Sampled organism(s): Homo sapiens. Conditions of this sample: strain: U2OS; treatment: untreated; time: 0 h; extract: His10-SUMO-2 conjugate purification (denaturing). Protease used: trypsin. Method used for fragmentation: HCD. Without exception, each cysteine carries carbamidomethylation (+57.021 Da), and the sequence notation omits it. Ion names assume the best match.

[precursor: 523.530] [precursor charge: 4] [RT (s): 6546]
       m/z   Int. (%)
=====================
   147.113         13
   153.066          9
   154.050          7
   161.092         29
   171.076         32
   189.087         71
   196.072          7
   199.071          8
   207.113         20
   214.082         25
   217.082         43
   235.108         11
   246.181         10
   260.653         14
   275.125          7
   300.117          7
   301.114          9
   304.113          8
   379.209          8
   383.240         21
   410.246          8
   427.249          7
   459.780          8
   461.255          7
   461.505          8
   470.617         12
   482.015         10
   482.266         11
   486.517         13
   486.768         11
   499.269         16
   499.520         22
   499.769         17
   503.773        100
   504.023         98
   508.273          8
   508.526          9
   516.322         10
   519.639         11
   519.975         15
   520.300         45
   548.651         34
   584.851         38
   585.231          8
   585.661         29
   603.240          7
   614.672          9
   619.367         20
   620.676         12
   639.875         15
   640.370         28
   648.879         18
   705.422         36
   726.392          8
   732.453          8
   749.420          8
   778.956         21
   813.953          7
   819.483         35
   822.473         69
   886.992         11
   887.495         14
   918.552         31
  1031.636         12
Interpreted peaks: 147.113 [y1 +K], 246.181 [y2 +V], 383.240 [y3 +H], 520.300 [y4 +H], 260.653 [y4^2], 619.367 [y5 +V], 732.453 [y6 +L], 819.483 [y7 +S], 410.246 [y7^2], 918.552 [y8 +V], 459.780 [y8^2], 1031.636 [y9 +I], 516.322 [y9^2], 584.851 [y10^2 +H], 648.879 [y11^2 +Q], 705.422 [y12^2 +I], 470.617 [y12^3], 778.956 [y13^2 +F], 519.639 [y13^3], 822.473 [y14^2 +S], 548.651 [y14^3], 886.992 [y15^2 +E], 620.676 [y16^3 +S], 639.875 [y11-H2O^2], 640.370 [y11-NH3^2], 813.953 [y14-NH3^2], 214.082 [b2-H2O], 301.114 [b3-H2O], 161.092 [int. TS-CO], 171.076 [int. TS-H2O], 189.087 [int. TS], 199.071 [int. SE-H2O], 207.113 [int. SF-CO], 217.082 [int. SE], 235.108 [int. SF], 275.125 [int. HH], 304.113 [int. SES], 379.209 [int. IQH], 519.975 [y13^3 iso1], 887.495 [y15^2 iso1]
Peptide call: [Carbamyl]-STSESFIQHIVSLVHHVK
Confidence in the match: 0.99
Lower-ranked matches: none
Modifications: carbamylation on the N-terminus
Calculated monoisotopic mass: 2090.0909 Da
Intensity explained: 66%
Backbone bonds with an ion: 16 of 17
Observed mass: 2090.091 Da
Residues the ladder does not order: S1-T2